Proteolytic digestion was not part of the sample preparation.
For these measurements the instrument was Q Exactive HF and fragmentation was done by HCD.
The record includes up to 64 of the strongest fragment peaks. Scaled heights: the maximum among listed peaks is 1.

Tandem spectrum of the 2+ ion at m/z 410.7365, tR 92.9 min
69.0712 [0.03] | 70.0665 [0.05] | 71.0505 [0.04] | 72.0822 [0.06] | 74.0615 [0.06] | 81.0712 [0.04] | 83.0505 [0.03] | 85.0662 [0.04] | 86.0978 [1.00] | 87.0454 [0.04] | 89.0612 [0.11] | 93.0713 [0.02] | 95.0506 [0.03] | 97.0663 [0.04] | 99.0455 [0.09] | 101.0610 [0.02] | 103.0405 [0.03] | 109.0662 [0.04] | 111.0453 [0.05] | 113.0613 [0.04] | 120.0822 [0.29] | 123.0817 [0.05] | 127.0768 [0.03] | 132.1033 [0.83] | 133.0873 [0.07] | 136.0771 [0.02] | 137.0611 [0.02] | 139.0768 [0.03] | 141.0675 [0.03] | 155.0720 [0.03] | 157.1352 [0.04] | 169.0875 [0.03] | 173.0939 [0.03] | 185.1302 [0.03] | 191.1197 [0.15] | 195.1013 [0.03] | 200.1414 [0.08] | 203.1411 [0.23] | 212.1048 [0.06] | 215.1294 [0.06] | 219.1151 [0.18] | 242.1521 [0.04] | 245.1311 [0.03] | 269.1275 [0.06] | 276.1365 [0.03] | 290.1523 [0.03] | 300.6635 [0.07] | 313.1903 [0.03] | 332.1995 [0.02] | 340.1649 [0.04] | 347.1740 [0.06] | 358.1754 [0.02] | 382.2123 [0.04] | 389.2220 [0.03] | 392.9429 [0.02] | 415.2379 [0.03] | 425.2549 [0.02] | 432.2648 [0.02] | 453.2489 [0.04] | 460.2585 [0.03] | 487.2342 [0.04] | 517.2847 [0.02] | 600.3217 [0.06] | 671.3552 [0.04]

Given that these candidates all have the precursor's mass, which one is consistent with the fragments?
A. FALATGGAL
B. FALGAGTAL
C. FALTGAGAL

B. The matched b and y ions number 4 for A, 7 for B and 4 for C.

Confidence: near certain
Fragment ions: imm L/I at 86.0978, y1 at 132.1033, imm F at 120.0822, y2 at 203.1411, b2 at 219.1151, a2 at 191.1197, b7-H2O at 600.3217, imm T at 74.0615, internal-ALG at 242.1521, b8-H2O at 671.3552, b5 at 460.2585, internal-TA at 173.0939, b4 at 389.2220, internal-ALGA at 313.1903, y2-H2O at 185.1302, b3 at 332.1995, a5 at 432.2648, b6 at 517.2847